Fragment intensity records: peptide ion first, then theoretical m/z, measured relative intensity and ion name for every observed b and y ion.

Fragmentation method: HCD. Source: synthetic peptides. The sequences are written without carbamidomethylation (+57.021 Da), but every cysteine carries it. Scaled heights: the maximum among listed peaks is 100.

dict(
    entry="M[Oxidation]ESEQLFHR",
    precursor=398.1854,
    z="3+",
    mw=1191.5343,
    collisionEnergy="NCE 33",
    ms2={
    156.593: (10, "y2++"),
    175.119: (56, "y1"),
    230.127: (13, "y3++"),
    277.085: (11, "b2"),
    286.669: (5, "y4++"),
    312.178: (77, "y2"),
    350.698: (2, "y5++"),
    364.117: (4, "b3"),
    415.219: (1, "y6++"),
    458.735: (4, "y7++"),
    459.246: (100, "y3"),
    493.160: (5, "b4"),
    572.330: (29, "y4"),
    621.218: (2, "b5"),
    700.389: (11, "y5"),
    829.432: (3, "y6")
}
)

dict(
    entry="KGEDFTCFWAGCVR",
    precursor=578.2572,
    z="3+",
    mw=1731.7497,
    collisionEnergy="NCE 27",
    ms2={
    175.119: (4, "y1"),
    274.187: (3, "y2"),
    281.642: (4, "y5++"),
    339.658: (2, "b6++"),
    374.682: (7, "y6++"),
    419.674: (1, "b7++"),
    430.193: (3, "b4"),
    434.218: (5, "y3"),
    448.216: (2, "y7++"),
    491.239: (74, "y4"),
    528.231: (1, "y8++"),
    562.277: (100, "y5"),
    577.262: (7, "b5"),
    586.247: (10, "b9++"),
    621.766: (3, "b10++"),
    678.309: (9, "b6"),
    748.356: (42, "y6"),
    838.340: (26, "b7"),
    895.424: (10, "y7"),
    985.408: (42, "b8"),
    1055.455: (2, "y8"),
    1171.488: (4, "b9")
}
)

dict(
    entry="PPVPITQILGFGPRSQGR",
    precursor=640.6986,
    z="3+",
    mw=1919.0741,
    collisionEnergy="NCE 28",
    ms2={
    195.113: (5, "b2"),
    294.181: (21, "b3"),
    537.794: (2, "y10++"),
    658.365: (3, "y12++"),
    708.889: (10, "y13++"),
    733.424: (1, "b7"),
    765.431: (4, "y14++"),
    813.957: (100, "y15++"),
    846.508: (1, "b8"),
    863.492: (12, "y16++"),
    912.018: (24, "y17++")
}
)

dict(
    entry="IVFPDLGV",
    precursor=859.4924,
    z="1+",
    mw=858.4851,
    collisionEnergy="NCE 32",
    ms2={
    118.086: (1, "y1"),
    175.108: (4, "y2"),
    213.160: (26, "b2"),
    288.192: (14, "y3"),
    360.228: (7, "b3"),
    403.219: (4, "y4"),
    457.281: (1, "b4"),
    500.271: (100, "y5"),
    572.308: (7, "b5"),
    647.340: (44, "y6"),
    685.392: (5, "b6")
}
)

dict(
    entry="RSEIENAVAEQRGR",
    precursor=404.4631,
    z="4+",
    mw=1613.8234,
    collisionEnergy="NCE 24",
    ms2={
    175.119: (4, "y1"),
    232.140: (1, "y2"),
    244.140: (2, "b2"),
    258.654: (10, "y4++"),
    272.488: (3, "y7+++"),
    308.158: (3, "b5++"),
    323.175: (6, "y5++"),
    334.181: (2, "y9+++"),
    358.694: (100, "y6++"),
    365.180: (3, "b6++"),
    373.183: (53, "b3"),
    400.698: (6, "b7++"),
    408.228: (89, "y7++"),
    443.746: (48, "y8++"),
    486.267: (61, "b4"),
    500.768: (96, "y9++"),
    565.289: (17, "y10++"),
    615.310: (21, "b5"),
    729.353: (14, "b6"),
    800.390: (6, "b7")
}
)